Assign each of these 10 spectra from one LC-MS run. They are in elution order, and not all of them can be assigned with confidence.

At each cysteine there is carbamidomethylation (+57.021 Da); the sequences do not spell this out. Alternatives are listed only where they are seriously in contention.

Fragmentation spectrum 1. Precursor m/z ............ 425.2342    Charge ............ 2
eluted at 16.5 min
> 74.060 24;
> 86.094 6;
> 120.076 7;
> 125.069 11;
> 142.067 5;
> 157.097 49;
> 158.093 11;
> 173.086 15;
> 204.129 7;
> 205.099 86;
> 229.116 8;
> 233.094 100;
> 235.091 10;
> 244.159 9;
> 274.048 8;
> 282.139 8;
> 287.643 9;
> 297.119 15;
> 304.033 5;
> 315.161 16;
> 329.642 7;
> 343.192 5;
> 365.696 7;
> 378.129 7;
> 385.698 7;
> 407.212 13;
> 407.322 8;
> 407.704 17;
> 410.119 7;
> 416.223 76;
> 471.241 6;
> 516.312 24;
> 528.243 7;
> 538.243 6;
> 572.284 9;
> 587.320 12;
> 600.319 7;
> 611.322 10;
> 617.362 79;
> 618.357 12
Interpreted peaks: y5 516.312 | y6 617.362 | b2 233.094 | y3-NH3 315.161 | y7-H2O++ 365.696 | a1 74.060 | a2 205.099 | parent-H2O++ 416.223 | L/I immonium 86.094
Peptide call: TMTALQGK
Confidence in the match: toss-up, 60%
Alternatives: something else (toss-up, 40%)

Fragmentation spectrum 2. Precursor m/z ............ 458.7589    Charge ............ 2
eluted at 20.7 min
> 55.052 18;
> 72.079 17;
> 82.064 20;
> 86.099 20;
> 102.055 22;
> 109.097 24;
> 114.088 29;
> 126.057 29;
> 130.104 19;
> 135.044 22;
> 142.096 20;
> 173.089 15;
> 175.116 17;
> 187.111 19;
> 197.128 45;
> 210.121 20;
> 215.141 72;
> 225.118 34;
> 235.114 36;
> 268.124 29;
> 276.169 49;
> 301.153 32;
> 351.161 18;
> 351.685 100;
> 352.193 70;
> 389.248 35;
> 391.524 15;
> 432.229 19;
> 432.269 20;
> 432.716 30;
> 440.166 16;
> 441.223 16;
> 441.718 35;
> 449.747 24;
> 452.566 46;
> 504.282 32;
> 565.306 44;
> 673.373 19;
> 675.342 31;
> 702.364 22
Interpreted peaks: y1 175.116 | y5 565.306 | y6 702.364 | y6++ 351.685 | b2 215.141 | b3 352.193 | b2-H2O 197.128 | parent-H2O++ 449.747 | V immonium 72.079 | L/I immonium 86.099
Peptide call: TLHGSFVR
Confidence in the match: likely, 65%
Alternatives: something else (long shot, 35%)

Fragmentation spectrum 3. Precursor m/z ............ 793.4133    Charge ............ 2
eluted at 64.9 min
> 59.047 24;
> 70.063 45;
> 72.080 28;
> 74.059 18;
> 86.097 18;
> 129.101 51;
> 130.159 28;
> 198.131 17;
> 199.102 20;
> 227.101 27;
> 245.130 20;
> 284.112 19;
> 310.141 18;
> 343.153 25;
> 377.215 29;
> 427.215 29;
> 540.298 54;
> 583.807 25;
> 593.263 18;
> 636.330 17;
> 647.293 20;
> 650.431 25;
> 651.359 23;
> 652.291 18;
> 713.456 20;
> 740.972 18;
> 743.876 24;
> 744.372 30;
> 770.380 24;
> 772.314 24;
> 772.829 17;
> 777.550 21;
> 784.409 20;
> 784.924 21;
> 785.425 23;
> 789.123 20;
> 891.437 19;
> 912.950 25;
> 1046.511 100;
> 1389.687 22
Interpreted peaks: y9 1046.511 | y12 1389.687 | y13++ 743.876 | b4 427.215 | b5 540.298 | y1-H2O 129.101 | parent-H2O++ 784.409 | P immonium 70.063 | V immonium 72.080 | T immonium 74.059 | L/I immonium 86.097 | y13++ iso1 744.372
Peptide call: VPETLPTEALEQMK
Confidence in the match: very likely, 90%
Monoisotopic mass: 1584.8069 Da; Bond coverage: 4 of 13; Protein match: NAD(P)H dehydrogenase (quinone) (L484_009041, W9RZW9)

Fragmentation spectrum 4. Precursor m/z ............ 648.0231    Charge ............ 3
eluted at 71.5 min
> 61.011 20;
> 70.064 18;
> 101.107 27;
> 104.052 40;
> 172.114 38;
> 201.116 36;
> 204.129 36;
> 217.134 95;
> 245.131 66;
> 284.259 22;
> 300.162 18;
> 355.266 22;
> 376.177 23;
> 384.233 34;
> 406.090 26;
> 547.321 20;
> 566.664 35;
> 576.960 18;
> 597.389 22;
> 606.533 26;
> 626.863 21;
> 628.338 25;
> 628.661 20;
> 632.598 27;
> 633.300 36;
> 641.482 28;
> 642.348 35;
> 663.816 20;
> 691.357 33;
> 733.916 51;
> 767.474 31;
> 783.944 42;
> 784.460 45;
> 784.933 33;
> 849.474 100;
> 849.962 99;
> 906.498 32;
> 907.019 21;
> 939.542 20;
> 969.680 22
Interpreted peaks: y7 767.474 | y14++ 783.944 | b2 245.131 | a2 217.134 | parent-NH3+++ 642.348 | P immonium 70.064 | K immonium 101.107 | M immonium 104.052
Peptide call: MLMTVDENLKPLSVPVR
Confidence in the match: toss-up, 60%
Alternatives: something else (toss-up, 40%)

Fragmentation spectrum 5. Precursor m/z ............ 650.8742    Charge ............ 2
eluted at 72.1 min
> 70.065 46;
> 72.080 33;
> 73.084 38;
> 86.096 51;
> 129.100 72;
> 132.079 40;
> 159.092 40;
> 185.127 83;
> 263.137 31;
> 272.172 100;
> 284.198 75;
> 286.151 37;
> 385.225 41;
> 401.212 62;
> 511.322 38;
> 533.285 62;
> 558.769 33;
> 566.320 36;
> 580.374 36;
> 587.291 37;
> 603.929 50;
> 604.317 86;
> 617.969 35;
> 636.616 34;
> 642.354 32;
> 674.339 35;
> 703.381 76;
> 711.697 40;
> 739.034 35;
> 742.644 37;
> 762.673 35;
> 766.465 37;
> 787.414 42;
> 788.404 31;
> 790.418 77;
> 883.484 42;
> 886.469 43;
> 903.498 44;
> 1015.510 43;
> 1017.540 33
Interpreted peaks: y2 272.172 | y4 533.285 | y5 604.317 | y6 703.381 | y7 790.418 | y8 903.498 | y9 1017.540 | b2 185.127 | b3 284.198 | b5 511.322 | y5-NH3 587.291 | y8-NH3 886.469 | parent-NH3++ 642.354 | P immonium 70.065 | V immonium 72.080 | L/I immonium 86.096
Peptide call: ALVNLSVAFNPR
Confidence in the match: near certain, 99%
Monoisotopic mass: 1299.7299 Da; Bond coverage: 8 of 11

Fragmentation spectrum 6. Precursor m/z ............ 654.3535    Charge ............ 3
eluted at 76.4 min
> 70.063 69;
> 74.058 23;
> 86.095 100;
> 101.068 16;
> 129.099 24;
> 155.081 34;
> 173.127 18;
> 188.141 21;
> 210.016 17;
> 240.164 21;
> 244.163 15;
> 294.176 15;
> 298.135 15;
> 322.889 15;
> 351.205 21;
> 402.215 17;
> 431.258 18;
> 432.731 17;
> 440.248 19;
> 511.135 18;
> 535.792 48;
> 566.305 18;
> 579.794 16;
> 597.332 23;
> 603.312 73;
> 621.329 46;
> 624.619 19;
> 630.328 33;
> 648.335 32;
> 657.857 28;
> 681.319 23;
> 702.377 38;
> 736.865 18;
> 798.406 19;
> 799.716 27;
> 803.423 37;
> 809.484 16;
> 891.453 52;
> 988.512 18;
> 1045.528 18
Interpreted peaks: y4 431.258 | y6 603.312 | y7 702.377 | y8 803.423 | y8++ 402.215 | y11++ 535.792 | b6 681.319 | b8 891.453 | b9 988.512 | b10 1045.528 | b12++ 630.328 | b3-H2O 298.135 | b12-H2O++ 621.329 | a2 173.127 | parent-H2O+++ 648.335 | internal PG 155.081 | P immonium 70.063 | T immonium 74.058 | L/I immonium 86.095
Peptide call: SLDDHLPLPGITVGDIGNK
Confidence in the match: very likely, 90%
Monoisotopic mass: 1960.0266 Da; Bond coverage: 8 of 18

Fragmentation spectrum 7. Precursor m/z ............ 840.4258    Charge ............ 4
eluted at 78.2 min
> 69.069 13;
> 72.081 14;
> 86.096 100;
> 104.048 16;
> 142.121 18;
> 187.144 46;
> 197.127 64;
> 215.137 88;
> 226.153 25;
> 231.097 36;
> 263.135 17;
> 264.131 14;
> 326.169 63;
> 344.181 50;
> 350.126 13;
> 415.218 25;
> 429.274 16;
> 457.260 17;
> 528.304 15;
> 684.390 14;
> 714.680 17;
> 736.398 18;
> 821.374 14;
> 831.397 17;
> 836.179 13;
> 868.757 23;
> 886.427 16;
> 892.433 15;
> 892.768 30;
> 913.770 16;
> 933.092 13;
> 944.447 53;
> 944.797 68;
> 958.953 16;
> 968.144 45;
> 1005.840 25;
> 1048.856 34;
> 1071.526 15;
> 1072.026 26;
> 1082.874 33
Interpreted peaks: y18++ 958.953 | y20++ 1071.526 | y20+++ 714.680 | y24+++ 868.757 | y25+++ 892.433 | y27+++ 944.447 | y28+++ 968.144 | y29+++ 1005.840 | y30+++ 1048.856 | b2 215.137 | b3 344.181 | b4 457.260 | b5 528.304 | b7 684.390 | b2-H2O 197.127 | b3-H2O 326.169 | a2 187.144 | a4 429.274 | parent-NH3++++ 836.179 | internal PK 226.153 | internal TE 231.097 | internal TEIA 415.218 | V immonium 72.081 | L/I immonium 86.096 | y25+++ iso1 892.768 | y20++ iso1 1072.026
Peptide call: ITEIAGVALSFDPKPIQGDWNGAGAHTNYSTK
Confidence in the match: very likely, 90%
Monoisotopic mass: 3357.6630 Da; Bond coverage: 8 of 31; Protein match: Glutamine synthetase (L484_001109, W9SNP7)

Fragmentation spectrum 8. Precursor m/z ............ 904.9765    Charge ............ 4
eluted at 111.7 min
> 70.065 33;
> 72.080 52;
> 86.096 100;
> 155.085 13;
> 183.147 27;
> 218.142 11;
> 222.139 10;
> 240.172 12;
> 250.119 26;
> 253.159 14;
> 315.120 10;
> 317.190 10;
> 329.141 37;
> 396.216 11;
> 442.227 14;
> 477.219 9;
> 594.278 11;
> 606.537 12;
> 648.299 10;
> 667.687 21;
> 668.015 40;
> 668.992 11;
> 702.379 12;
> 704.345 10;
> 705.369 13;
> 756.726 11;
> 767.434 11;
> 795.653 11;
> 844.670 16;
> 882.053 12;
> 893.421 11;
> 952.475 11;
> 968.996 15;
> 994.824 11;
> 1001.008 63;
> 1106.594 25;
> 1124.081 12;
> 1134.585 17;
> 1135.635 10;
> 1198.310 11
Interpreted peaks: y16++ 952.475 | y17++ 1001.008 | y18+++ 705.369 | y20++ 1134.585 | y20+++ 756.726 | b3 329.141 | b4 442.227 | b6 702.379 | P immonium 70.065 | V immonium 72.080 | L/I immonium 86.096
Peptide call: VNDLFLNYADLAGPIPPQVGDLPYLETLM(ox)FHK
Confidence in the match: toss-up, 60%
Alternatives: something else (toss-up, 40%)

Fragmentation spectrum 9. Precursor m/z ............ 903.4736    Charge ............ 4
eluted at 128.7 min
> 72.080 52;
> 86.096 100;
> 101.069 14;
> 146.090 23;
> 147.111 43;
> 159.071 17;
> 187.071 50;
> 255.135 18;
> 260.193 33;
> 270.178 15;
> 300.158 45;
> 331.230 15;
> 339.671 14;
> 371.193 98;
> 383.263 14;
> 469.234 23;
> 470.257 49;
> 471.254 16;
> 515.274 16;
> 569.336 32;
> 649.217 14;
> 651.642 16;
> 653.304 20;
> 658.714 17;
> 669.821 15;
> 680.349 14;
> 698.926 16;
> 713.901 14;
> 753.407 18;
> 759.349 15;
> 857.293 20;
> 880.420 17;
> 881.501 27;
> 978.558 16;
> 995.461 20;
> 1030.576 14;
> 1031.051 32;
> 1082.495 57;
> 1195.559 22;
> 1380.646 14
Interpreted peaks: y1 147.111 | y2 260.193 | y3 331.230 | y6 680.349 | y8 880.420 | y9 995.461 | y10 1082.495 | y11 1195.559 | y13 1380.646 | b2 187.071 | b3 300.158 | b4 371.193 | b5 470.257 | b6 569.336 | b20++ 1031.051 | y12-H2O++ 653.304 | internal AVV 270.178 | internal LAVV 383.263 | V immonium 72.080 | L/I immonium 86.096 | Q immonium 101.069
Peptide call: DALAVVAEVVNQVKPEEIVGVAGQLSDAESMMALK
Confidence in the match: very likely, 90%
Monoisotopic mass: 3609.8634 Da; Bond coverage: 15 of 34; Protein match: NADH dehydrogenase [ubiquinone] iron-sulfur protein 1 (L484_004948, W9RU22)

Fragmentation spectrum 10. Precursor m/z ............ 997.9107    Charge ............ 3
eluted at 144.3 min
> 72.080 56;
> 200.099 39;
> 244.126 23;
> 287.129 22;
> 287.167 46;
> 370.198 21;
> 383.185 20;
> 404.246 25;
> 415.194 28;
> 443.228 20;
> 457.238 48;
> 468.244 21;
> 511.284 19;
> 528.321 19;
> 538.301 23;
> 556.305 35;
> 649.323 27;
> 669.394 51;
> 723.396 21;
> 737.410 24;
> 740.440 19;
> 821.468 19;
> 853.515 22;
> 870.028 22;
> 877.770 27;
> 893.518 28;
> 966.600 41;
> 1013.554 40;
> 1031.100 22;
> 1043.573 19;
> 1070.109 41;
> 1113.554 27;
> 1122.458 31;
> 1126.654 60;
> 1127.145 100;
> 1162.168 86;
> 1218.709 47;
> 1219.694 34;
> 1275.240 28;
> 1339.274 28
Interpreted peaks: y4 404.246 | y6 649.323 | y19++ 1013.554 | y20++ 1070.109 | y21++ 1126.654 | y22++ 1162.168 | y23++ 1218.709 | y24++ 1275.240 | y25++ 1339.274 | b3 244.126 | b5 443.228 | b6 556.305 | b7 669.394 | b8 740.440 | b9 853.515 | b10 966.600 | b6-H2O 538.301 | b8-NH3 723.396 | V immonium 72.080
Peptide call: VSGAQLLAILPLALVHTLGNLFTNMSLGK
Confidence in the match: very likely, 90%
Monoisotopic mass: 2990.6991 Da; Bond coverage: 10 of 28; Protein match: Phosphoenolpyruvate/phosphate translocator 1 (L484_003466, W9QZB8)

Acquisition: The biological source of the sample is Morus alba. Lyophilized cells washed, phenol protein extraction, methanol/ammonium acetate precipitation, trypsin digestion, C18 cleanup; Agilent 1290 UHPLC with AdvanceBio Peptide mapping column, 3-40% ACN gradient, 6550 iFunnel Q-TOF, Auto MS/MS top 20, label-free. Sample details: material: suspension culture cells; extract: total protein, phenol extraction, tryptic digest; time: 48 h. Cleaved with trypsin. The measurements used 6550 iFunnel Q-TOF LC/MS as the mass spectrometer and CID for fragmentation.